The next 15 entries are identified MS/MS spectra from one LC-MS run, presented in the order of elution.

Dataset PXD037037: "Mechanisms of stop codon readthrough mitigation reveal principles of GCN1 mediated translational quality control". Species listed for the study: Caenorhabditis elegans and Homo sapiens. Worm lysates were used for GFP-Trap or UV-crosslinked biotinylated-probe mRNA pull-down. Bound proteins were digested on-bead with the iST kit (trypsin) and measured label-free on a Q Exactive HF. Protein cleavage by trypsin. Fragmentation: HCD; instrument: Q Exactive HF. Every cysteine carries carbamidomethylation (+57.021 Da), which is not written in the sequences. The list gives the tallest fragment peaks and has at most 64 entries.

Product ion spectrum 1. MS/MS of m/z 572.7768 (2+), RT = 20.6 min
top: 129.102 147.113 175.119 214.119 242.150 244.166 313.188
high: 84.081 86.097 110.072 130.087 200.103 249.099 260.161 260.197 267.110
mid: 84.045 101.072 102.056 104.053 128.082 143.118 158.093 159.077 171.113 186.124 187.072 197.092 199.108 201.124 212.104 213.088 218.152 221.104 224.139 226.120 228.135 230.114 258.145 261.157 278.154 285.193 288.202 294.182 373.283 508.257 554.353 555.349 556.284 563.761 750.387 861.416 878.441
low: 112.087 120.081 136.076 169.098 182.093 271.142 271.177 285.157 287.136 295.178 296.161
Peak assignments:
y1 +K: 147.113
y2 +M: 278.154
y7: 750.387
y8 +Q: 878.441
y9^2 +H: 508.257
b2 +EH: 267.110
y1-H2O: 129.102
y1-NH3: 130.087
y8-NH3: 861.416
b2-H2O: 249.099
a1: 102.056
imm E-H2O: 84.045
imm K-NH3: 84.081
imm L/I: 86.097
imm Q: 101.072
imm M: 104.053
imm H: 110.072
Peptide matches:
* EHQNSLSAMK (0.99)
Taxon: Caenorhabditis elegans

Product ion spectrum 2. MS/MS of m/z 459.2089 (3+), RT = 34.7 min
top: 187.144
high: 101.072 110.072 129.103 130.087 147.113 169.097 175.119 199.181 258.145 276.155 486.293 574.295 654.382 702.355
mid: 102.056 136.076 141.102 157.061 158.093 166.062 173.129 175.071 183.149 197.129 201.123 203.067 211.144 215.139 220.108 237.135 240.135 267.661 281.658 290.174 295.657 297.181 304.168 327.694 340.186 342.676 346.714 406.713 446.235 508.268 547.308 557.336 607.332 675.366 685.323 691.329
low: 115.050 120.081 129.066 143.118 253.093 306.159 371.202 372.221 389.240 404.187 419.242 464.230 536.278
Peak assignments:
y1 +R: 175.119
y2 +M: 306.159
y3 +L: 419.242
y4 +Q: 547.308
y5 +Q: 675.366
y6^2 +H: 406.713
y7^2 +D: 464.230
b2 +SD: 203.067
y1-NH3: 158.093
a2: 175.071
imm Q: 101.072
imm H: 110.072
Peptide matches:
* SDM[Oxidation]VDHQQLMR (0.90)

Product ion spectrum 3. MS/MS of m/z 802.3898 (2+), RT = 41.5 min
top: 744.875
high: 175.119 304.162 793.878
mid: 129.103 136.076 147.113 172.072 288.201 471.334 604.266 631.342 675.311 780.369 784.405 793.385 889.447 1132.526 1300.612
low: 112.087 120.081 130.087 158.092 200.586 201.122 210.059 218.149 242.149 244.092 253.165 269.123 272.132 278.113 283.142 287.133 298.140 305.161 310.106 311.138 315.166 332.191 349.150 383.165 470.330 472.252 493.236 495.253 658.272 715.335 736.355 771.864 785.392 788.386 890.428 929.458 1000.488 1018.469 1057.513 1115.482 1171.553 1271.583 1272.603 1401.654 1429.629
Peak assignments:
y1 +R: 175.119
y2 +E: 304.162
y5 +GNE: 604.266
y6 +A: 675.311
y7 +I: 788.386
y8 +T: 889.447
y9 +E: 1018.469
y10 +N: 1132.526
y13^2 +SLR: 744.875
b4: 472.252
b6 +NE: 715.335
b8 +TI: 929.458
b9 +A: 1000.488
b10 +G: 1057.513
b11 +N: 1171.553
b12 +E: 1300.612
b13 +E: 1429.629
y1-NH3: 158.092
y2-NH3: 287.133
y6-NH3: 658.272
y10-NH3: 1115.482
y11-NH3: 1271.583
y13-NH3^2: 736.355
b3-H2O: 298.140
a13: 1401.654
p-H2O^2: 793.385
p-NH3^2: 793.878
int(GN): 172.072
int(SL): 201.122
int(IAG): 242.149
int(NE): 244.092
imm R-NH3: 112.087
Peptide matches:
* DSLRNETIAGNEER (0.99)
Taxon: Caenorhabditis elegans

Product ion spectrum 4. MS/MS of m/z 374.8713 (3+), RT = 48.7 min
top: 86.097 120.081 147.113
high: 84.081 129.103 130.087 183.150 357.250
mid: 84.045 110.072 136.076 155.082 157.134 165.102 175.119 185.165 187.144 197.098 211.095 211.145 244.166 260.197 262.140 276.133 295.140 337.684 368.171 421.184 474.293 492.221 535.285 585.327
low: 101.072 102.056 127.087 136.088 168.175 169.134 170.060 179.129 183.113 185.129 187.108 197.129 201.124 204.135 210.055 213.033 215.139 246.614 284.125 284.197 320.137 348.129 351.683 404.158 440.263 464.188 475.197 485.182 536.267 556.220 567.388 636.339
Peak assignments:
y1 +K: 147.113
y2 +I: 260.197
y3 +P: 357.250
y3^2: 179.129
y5 +PI: 567.388
y5^2: 284.197
b4: 485.182
b5 +A: 556.220
y1-H2O: 129.103
y1-NH3: 130.087
b2-CH4SO: 155.082
b3-CH4SO: 284.125
b4-CH4SO: 421.184
b5-CH4SO: 492.221
imm E-H2O: 84.045
imm K-NH3: 84.081
imm L/I: 86.097
imm E: 102.056
imm H: 110.072
Peptide matches:
* M[Oxidation]AEHAPIPIK (0.99)
Taxon: Caenorhabditis elegans

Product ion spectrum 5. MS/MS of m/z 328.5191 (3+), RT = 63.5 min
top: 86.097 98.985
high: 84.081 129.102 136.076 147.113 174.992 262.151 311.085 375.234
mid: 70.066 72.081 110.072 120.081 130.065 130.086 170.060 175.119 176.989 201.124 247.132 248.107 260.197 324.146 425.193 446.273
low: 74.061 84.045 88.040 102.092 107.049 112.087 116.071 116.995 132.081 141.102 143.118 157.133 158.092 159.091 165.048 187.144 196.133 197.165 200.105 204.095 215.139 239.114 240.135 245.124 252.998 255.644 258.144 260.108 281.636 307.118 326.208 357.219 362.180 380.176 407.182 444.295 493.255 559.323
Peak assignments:
y1 +R: 175.119
y2 +S: 262.151
y3 +L: 375.234
y4 +A: 446.273
b2 +WH: 324.146
b3 +T: 425.193
y1-NH3: 158.092
y2-NH3: 245.124
b3-H2O: 407.182
b3-H2O^2: 204.095
imm T: 74.061
imm L/I: 86.097
imm H: 110.072
imm R-NH3: 112.087
imm W: 159.091
Peptide matches:
* WHTLALSR (0.99)

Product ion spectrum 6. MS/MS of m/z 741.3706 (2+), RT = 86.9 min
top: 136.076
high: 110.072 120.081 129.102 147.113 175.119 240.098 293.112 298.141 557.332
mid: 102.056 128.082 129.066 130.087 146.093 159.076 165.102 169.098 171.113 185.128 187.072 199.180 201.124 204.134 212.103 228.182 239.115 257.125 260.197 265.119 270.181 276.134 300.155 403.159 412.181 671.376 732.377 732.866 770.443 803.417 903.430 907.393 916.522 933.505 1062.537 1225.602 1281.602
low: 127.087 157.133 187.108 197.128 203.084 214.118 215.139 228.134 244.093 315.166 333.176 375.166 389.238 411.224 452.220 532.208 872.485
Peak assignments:
y1 +K: 147.113
y2 +I: 260.197
y3 +E: 389.238
y5 +PA: 557.332
y6 +N: 671.376
y7 +V: 770.443
y8 +Y: 933.505
y9 +E: 1062.537
y10 +Y: 1225.602
b2 +QQ: 257.125
y1-H2O: 129.102
y1-NH3: 130.087
b2-H2O: 239.115
b2-NH3: 240.098
b3-NH3: 403.159
b4-NH3: 532.208
b7-H2O: 907.393
p-NH3^2: 732.866
int(PAE): 298.141
int(PAEI): 411.224
int(NPAE): 412.181
imm E: 102.056
imm Y: 136.076
Peptide matches:
* QQYEYVNPAEIK (0.99)
Taxon: Caenorhabditis elegans

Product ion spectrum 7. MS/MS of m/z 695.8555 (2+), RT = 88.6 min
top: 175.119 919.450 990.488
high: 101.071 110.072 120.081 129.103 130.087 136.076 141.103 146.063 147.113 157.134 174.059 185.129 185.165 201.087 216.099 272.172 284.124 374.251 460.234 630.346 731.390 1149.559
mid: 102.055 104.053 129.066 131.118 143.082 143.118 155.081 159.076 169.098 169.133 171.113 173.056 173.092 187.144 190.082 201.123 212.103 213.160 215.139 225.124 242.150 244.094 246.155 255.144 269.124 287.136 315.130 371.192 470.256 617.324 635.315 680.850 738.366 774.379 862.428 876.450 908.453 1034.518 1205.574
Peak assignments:
y1 +R: 175.119
y2 +P: 272.172
y4 +GM: 460.234
y6 +GI: 630.346
y7 +T: 731.390
y8 +M: 862.428
y9 +G: 919.450
y10 +A: 990.488
y12 +SQ: 1205.574
b2 +LA: 185.129
y2-NH3: 255.144
a2: 157.134
int(ASQ-H2O): 269.124
int(ASQ): 287.136
imm Q: 101.071
imm M: 104.053
Peptide matches:
* LASQAGMTGIGMPR as its M+1 isotope (0.90)
* IQDSALQSEFPR (0.05)

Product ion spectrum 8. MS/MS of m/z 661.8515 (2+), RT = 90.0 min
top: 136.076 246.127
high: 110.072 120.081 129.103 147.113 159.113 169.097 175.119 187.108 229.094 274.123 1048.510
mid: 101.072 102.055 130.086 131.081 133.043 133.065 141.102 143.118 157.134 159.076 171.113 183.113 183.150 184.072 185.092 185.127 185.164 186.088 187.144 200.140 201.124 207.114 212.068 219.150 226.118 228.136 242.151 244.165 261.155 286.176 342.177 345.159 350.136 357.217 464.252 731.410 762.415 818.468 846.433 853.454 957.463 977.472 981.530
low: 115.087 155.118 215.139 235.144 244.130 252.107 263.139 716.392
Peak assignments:
y1 +K: 147.113
y7: 818.468
y8 +Y: 981.530
b2 +NN: 229.094
b3 +I: 342.177
y1-H2O: 129.103
y1-NH3: 130.086
b2-NH3: 212.068
imm Q: 101.072
imm E: 102.055
imm Y: 136.076
Peptide matches:
* NNIYTVEQLTK (0.90)
Taxon: Caenorhabditis elegans
Likely interfering peptide: CIAMDGTEGLVR (2+, m/z 661.32): y1 175.119, b2 274.123, b3 345.159, y7 731.410, y8 846.433, y9 977.472, y10 1048.510

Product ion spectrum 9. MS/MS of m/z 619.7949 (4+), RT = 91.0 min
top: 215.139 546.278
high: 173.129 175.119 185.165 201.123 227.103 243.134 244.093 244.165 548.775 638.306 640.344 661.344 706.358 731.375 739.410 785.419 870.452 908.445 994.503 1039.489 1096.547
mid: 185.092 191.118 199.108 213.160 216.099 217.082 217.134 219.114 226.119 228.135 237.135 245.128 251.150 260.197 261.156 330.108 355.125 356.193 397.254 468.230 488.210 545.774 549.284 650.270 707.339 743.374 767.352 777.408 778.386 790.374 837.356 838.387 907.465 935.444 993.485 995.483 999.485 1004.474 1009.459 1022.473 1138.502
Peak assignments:
y2 +IK: 260.197
y3 +H: 397.254
y5 +NE: 640.344
y6 +V: 739.410
y7 +M: 870.452
y8 +E: 999.485
y9 +P: 1096.547
y9^2: 548.775
b2 +IE: 243.134
a2: 215.139
int(GAS): 216.099
int(VQQ): 356.193
Peptide matches:
* IEGASHWVQQDEPEMVNEHIK (0.90)
Taxon: Caenorhabditis elegans

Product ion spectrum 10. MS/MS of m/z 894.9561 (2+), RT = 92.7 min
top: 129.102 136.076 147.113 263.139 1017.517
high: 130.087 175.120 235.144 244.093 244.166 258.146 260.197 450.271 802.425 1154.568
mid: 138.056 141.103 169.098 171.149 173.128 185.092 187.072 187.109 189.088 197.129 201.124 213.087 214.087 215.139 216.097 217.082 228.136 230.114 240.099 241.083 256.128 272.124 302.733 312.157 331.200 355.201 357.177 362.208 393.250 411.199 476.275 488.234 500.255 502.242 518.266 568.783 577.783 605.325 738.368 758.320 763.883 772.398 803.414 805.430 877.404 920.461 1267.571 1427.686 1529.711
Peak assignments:
y1 +K: 147.113
y2 +L: 260.197
y4 +TD: 476.275
y7 +LSE: 805.430
y8 +D: 920.461
y9 +P: 1017.517
y10 +H: 1154.568
y10^2: 577.783
y13 +SSV: 1427.686
y14^2 +V: 763.883
b2 +VY: 263.139
b3 +V: 362.208
b7: 772.398
b14: 1529.711
y1-H2O: 129.102
y1-NH3: 130.087
y9-H2O^2: 500.255
y10-H2O^2: 568.783
b5-H2O: 518.266
a2: 235.144
int(VS-H2O): 169.098
int(LS-CO): 173.128
int(PD-CO): 185.092
int(VS): 187.109
int(SE-CO): 189.088
int(LS): 201.124
int(PD): 213.087
int(SE): 217.082
int(SSVH): 411.199
imm Y: 136.076
Peptide matches:
* VYVSSVHPDLSETDLK (0.99)
Taxon: Caenorhabditis elegans

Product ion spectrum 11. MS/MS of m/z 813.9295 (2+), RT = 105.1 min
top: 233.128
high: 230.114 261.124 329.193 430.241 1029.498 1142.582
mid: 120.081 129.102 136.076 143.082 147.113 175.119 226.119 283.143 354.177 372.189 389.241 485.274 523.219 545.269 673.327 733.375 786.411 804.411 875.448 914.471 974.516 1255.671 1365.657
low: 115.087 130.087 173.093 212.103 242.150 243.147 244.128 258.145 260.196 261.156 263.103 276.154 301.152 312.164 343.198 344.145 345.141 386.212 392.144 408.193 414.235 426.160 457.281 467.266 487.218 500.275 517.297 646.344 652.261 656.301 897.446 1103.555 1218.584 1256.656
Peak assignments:
y1 +R: 175.119
y3 +PG: 329.193
y4 +T: 430.241
y5 +D: 545.269
y6 +Q: 673.327
y7 +I: 786.411
y8 +Q: 914.471
y9 +D: 1029.498
y10 +L: 1142.582
y11 +L: 1255.671
b2 +AA: 143.082
b3 +T: 244.128
b4 +Q: 372.189
b5 +L: 485.274
y3-NH3: 312.164
y6-NH3: 656.301
y8-NH3: 897.446
b3-H2O: 226.119
b4-H2O: 354.177
b5-H2O: 467.266
a2: 115.087
a5: 457.281
int(ATQ-H2O): 283.143
int(ATQ): 301.152
int(TQL): 343.198
int(QDT): 345.141
int(ATQL): 414.235
Peptide matches:
* AATQLLDQIQDTPGR (0.99)
Taxon: Caenorhabditis elegans

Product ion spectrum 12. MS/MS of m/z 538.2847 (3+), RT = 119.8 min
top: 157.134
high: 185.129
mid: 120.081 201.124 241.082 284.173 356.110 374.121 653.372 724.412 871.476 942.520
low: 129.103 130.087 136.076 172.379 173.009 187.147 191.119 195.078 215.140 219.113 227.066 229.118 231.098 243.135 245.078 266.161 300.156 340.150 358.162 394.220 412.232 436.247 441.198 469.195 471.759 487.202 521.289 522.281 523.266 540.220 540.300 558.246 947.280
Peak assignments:
y2 +HK: 284.173
y3 +Q: 412.232
y5 +LQ: 653.372
y6 +A: 724.412
y7 +F: 871.476
y7^2: 436.247
y8 +A: 942.520
y8^2: 471.759
b2 +AL: 185.129
b5 +EED: 558.246
y1-H2O: 129.103
y1-NH3: 130.087
y2-H2O: 266.161
y3-H2O: 394.220
y4-H2O: 522.281
y4-NH3: 523.266
a2: 157.134
int(AF-CO): 191.119
int(DL-CO): 201.124
int(LE-CO): 215.140
int(AF): 219.113
int(ED-H2O): 227.066
int(DL): 229.118
int(LE): 243.135
int(ED): 245.078
int(DLA): 300.156
int(EDL-H2O): 340.150
int(EED-H2O): 356.110
int(EDL): 358.162
int(EED): 374.121
int(LEED): 487.202
imm F: 120.081
Peptide matches:
* ALEEDLAFALQQHK (0.99)
Taxon: Caenorhabditis elegans

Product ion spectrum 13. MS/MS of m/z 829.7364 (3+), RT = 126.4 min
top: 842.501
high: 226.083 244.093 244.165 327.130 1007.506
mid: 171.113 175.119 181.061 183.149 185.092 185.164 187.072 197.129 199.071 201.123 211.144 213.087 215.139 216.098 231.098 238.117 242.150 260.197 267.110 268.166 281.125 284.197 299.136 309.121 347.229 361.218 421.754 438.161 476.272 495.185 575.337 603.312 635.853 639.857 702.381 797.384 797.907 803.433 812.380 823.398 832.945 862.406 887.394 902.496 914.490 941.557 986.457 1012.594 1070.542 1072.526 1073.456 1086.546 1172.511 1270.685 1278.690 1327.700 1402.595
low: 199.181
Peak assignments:
y2 +IK: 260.197
y3 +S: 347.229
y4 +E: 476.272
y5 +V: 575.337
y8 +PGI: 842.501
y8^2: 421.754
y9 +V: 941.557
y10 +A: 1012.594
y12 +HE: 1278.690
y12^2: 639.857
y16^2: 832.945
y17^2 +Y: 914.490
y19^2 +GE: 1007.506
b2 +EN: 244.093
b2-H2O: 226.083
b3-H2O: 327.130
a2: 216.098
int(AVP): 268.166
Peptide matches:
* ENTEGEYSGLEHEAVPGIVESIK (0.99)
Taxon: Caenorhabditis elegans

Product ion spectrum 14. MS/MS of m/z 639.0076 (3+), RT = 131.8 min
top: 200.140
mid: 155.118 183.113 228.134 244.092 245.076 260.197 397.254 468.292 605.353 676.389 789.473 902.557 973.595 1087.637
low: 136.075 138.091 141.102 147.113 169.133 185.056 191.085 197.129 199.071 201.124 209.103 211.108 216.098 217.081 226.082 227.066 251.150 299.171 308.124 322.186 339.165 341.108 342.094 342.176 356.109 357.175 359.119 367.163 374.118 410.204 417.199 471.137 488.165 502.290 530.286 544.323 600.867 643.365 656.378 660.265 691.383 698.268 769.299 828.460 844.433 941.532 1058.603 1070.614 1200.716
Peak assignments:
y1 +K: 147.113
y2 +L: 260.197
y3 +H: 397.254
y4 +A: 468.292
y5 +H: 605.353
y6 +A: 676.389
y7 +I: 789.473
y8 +L: 902.557
y9 +A: 973.595
y10 +N: 1087.637
y10^2: 544.323
y11 +L: 1200.716
y11^2: 600.867
y15^2: 844.433
b2 +NL: 228.134
b3 +N: 342.176
y10-NH3: 1070.614
y12-H2O^2: 656.378
b2-NH3: 211.108
b6-NH3: 698.268
a2: 200.140
int(AH): 209.103
int(NE-CO): 216.098
int(ED-CO): 217.081
int(NE-H2O): 226.082
int(ED-H2O): 227.066
int(NE): 244.092
int(ED): 245.076
int(HL): 251.150
int(LNA): 299.171
int(IAH): 322.186
int(LNE-H2O): 339.165
int(NED-H2O): 341.108
int(EDE-H2O): 356.109
int(LNE): 357.175
int(NED): 359.119
int(EDE): 374.118
int(AHAH): 417.199
int(NEDE): 488.165
Peptide matches:
* NLNEDELNALIAHAHLK (0.99)
Taxon: Caenorhabditis elegans

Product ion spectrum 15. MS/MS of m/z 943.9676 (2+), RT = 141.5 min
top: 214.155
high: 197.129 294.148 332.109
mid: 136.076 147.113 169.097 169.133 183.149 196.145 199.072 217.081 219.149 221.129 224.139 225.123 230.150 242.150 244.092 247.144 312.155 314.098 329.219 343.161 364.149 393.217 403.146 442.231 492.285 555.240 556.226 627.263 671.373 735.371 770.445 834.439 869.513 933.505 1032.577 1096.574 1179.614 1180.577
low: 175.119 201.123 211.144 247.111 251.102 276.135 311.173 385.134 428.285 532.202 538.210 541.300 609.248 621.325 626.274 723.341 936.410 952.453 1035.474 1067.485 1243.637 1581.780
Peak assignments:
y1 +K: 147.113
y2 +M[Oxidation]: 294.148
y3 +V: 393.217
y4 +V: 492.285
y5 +E: 621.325
y6 +N: 735.371
y7 +V: 834.439
y8 +V: 933.505
y9 +Y: 1096.574
y10 +F: 1243.637
b2 +QI: 242.150
y2-CH4SO: 230.150
y3-CH4SO: 329.219
y4-CH4SO: 428.285
y6-CH4SO: 671.373
y7-CH4SO: 770.445
y8-CH4SO: 869.513
y9-CH4SO: 1032.577
y14-CH4SO: 1581.780
b2-H2O: 224.139
b2-NH3: 225.123
b3-H2O: 311.173
b3-NH3: 312.155
b5-H2O: 555.240
b5-NH3: 556.226
b6-H2O: 626.274
b6-NH3: 627.263
b8-H2O: 936.410
b9-H2O: 1035.474
a2: 214.155
int(SE-H2O): 199.072
int(IS): 201.123
int(SE): 217.081
int(NE): 244.092
int(VM[Oxidation]): 247.111
int(SED-H2O): 314.098
int(SED): 332.109
int(VNE): 343.161
int(SEDA): 403.146
int(VVNE): 442.231
imm Y: 136.076
Peptide matches:
* QISEDAFYVVNEVVM[Oxidation]K (0.99)
Taxon: Caenorhabditis elegans